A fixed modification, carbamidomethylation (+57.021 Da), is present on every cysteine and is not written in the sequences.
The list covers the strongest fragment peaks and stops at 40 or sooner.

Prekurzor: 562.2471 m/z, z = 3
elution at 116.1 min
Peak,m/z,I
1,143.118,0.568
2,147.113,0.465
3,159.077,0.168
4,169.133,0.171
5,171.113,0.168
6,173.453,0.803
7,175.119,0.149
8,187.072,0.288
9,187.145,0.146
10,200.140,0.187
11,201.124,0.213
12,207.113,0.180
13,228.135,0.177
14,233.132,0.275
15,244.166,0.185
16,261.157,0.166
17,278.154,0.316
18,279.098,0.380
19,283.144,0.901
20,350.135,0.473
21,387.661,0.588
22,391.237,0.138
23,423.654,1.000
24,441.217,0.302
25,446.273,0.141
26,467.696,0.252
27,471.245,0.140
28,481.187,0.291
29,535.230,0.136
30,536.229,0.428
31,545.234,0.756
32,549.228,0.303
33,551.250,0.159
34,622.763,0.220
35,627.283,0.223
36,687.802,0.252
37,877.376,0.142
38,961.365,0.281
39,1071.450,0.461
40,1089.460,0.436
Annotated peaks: 147.113: y1, 278.154: y2, 441.217: y3, 627.283: y5, 1089.460: y9, 545.234: y9++, 687.802: y12++, 1071.450: y9-H2O, 536.229: y9-H2O++, 283.144: a2, 350.135: internal-YDA
Peptide call: FYDAVPDIVADYMK + a calcium ion in place of two protons (+37.947 Da) (site open)
Probability correct: 40%
Lower-ranked matches: none of these, 60%
Observed mass: 1683.719 Da

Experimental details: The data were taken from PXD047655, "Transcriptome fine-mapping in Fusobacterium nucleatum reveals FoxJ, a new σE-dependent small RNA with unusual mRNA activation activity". The origin of the sample is Fusobacterium nucleatum subsp. nucleatum ATCC 23726. Sample details: strain: ATCC 23726; material: cells; genome: NZ_CP028109.1. enzyme=trypsin. The peptide ions were fragmented by HCD; the mass spectrometer was Orbitrap Fusion.